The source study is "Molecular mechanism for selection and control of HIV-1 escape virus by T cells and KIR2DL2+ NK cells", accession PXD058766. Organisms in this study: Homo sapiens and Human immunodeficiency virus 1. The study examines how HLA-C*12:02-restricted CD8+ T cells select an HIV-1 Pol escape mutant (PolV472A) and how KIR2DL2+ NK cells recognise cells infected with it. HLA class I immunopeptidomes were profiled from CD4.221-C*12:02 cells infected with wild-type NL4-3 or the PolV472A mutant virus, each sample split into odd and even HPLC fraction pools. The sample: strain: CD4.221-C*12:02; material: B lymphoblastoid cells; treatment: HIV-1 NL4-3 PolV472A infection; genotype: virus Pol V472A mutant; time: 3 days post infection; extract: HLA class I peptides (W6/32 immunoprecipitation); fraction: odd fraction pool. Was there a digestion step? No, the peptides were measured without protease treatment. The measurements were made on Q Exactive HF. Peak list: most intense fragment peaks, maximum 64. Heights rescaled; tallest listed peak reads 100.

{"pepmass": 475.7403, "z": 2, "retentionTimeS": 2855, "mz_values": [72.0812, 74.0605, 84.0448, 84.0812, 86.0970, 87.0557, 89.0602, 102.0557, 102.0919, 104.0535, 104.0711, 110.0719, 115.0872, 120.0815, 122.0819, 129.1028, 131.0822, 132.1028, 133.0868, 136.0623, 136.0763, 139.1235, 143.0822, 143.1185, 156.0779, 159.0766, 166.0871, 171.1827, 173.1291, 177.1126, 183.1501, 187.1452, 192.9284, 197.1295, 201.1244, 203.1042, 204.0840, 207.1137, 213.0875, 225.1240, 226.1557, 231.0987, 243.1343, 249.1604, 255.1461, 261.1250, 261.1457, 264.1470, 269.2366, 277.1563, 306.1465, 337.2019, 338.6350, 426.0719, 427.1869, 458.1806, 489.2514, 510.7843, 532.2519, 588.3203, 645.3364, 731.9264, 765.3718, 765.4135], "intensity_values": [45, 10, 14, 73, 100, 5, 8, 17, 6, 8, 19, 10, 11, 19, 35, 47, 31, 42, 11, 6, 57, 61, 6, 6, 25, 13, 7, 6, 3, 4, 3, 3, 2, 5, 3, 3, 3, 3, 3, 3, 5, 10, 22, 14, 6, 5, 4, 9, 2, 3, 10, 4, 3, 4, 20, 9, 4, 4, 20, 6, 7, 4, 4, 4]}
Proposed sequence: AAYIGGYVH, probability 90%
Mods: none; Formula: C45H63N11O12; Calculated mass: 949.4658 Da; Mass error: +0.3 ppm; Cleavages seen: 5 of 8; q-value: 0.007; Protein match: Transmembrane protein 101 (TMEM101, Q96IK0); Position in protein: 92-100; Stretches of unproven order: G5-Y7
Peak labels:
72.0812 imm. V
86.0970 imm. L/I
110.0719 imm. H
115.0872 a2
136.0763 imm. Y
143.0822 b2
156.0779 y1
255.1461 y2
306.1465 b3
532.2519 y5
645.3364 y6